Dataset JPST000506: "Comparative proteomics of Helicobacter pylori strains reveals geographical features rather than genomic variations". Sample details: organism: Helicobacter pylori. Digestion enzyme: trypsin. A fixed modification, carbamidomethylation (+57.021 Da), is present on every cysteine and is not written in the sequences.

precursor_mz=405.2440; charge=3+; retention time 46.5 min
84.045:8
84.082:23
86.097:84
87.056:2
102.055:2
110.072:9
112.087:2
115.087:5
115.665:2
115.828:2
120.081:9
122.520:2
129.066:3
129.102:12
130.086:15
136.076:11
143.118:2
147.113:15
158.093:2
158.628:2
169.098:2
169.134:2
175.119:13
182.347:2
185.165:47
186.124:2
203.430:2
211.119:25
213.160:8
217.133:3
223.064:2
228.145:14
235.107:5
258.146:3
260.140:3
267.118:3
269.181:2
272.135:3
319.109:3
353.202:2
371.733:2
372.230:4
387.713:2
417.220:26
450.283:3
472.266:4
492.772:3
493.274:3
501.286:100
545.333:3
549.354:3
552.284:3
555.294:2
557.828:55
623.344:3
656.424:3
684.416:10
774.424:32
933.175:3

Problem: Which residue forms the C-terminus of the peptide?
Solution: R = arginine.

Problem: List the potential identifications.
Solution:
1. VIARPFIGANR (confidence 99%)

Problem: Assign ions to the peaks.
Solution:
| m/z | ion |
|---|---|
| 86.097 | immonium L/I |
| 87.056 | immonium N |
| 112.087 | immonium R-NH3 |
| 120.081 | immonium F |
| 129.066 | int GA |
| 158.093 | y(1)-NH3 |
| 175.119 | y(1) |
| 185.165 | a(2) |
| 213.160 | b(2) |
| 228.145 | int AR |
| 269.181 | b(5)++ |
| 272.135 | y(2)-NH3 |
| 387.713 | y(7)++ |
| 417.220 | y(4) |
| 472.266 | int ARPF |
| 492.772 | y(9)-NH3++ |
| 493.274 | y(9)-NH3++ isotope |
| 501.286 | y(9)++ |
| 557.828 | y(10)++ |
| 656.424 | a(6) |
| 684.416 | b(6) |
| 774.424 | y(7) |

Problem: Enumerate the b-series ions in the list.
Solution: b2, b5 and b6.